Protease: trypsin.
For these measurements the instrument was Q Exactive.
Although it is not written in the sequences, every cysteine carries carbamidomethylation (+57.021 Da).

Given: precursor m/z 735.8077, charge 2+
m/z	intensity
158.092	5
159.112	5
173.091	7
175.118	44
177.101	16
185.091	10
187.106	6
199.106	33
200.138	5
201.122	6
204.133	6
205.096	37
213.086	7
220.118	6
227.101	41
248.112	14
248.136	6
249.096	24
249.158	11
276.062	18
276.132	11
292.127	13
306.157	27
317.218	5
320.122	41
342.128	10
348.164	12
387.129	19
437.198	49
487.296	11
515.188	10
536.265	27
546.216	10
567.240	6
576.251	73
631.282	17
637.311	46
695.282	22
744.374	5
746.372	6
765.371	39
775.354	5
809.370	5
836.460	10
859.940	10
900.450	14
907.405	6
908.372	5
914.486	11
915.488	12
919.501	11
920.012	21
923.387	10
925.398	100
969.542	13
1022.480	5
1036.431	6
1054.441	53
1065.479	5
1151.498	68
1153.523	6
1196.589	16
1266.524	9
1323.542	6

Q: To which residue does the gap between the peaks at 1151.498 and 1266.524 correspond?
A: Delta = 115.026; match: aspartate (D) (residue mass 115.027).

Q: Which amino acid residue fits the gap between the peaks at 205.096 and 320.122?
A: The residue matching the gap of 115.026 is aspartate (D), residue mass 115.027.

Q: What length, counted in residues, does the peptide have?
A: The peptide is 12 residues long.

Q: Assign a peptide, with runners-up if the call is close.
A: FGDPECQTVMMR, fairly confident, 90%

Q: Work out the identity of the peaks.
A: 158.092 = y1-NH3, 175.118 = y1, 177.101 = a2, 185.091 = internal-DP-CO, 199.106 = internal-PE-CO, 201.122 = internal-TV, 205.096 = b2, 213.086 = internal-DP, 227.101 = internal-PE, 292.127 = a3, 306.157 = y2, 320.122 = b3, 342.128 = internal-DPE, 387.129 = internal-PEC, 437.198 = y3, 515.188 = internal-PECQ, 536.265 = y4, 546.216 = b5, 567.240 = y9-H2O(2+), 576.251 = y9(2+), 637.311 = y5, 765.371 = y6, 908.372 = y7-NH3, 925.398 = y7, 1036.431 = y8-H2O, 1054.441 = y8, 1151.498 = y9, 1266.524 = y10, 1323.542 = y11

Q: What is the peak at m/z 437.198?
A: That's y3 at m/z 437.198, in other words the last 3 residues (MMR), charge 1+.

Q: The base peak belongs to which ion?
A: Peak m/z 925.398 -> y7: the last 7 residues (CQTVMMR), charge 1+.